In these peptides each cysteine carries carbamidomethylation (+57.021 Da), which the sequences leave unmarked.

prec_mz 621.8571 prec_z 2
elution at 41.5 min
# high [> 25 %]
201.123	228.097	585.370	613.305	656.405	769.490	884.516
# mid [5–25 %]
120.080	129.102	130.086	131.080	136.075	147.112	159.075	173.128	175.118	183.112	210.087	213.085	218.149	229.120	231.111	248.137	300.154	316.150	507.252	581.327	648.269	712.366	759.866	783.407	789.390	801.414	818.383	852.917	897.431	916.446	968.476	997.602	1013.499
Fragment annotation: y1 +R (175.118), y5 (585.370), y6 +A (656.405), y7 +L (769.490), y8 +D (884.516), y9 +I (997.602), b2 +AS (159.075), b3-H2O (228.097), a2 (131.080), int SI-CO (173.128), int SI-H2O (183.112), int SI (201.123), int DLA (300.154), int SID (316.150)
Ranked matches:
1. ASSIDLAPTVIR | 0.99
Molecular formula: C54H95N15O18 | Error: +1.4 ppm | Bond coverage: 7 of 11 | Protein: Nonsense-mediated mRNA decay factor SMG9 (smg-9, Q9XWJ1) | Position in protein: 242-253 | Organism: Caenorhabditis elegans | Neutral mass: 1241.700 Da | Order not shown by the fragments: A1-S2, P8-I11

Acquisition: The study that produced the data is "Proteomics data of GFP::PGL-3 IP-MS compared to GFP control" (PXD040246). Sample species: Caenorhabditis elegans. Sample details: material: embryos; treatment: heat stress (26 °C); extract: GFP-Trap immunoprecipitation. enzyme=trypsin. MS/MS on Orbitrap Exploris 480, fragmentation by HCD.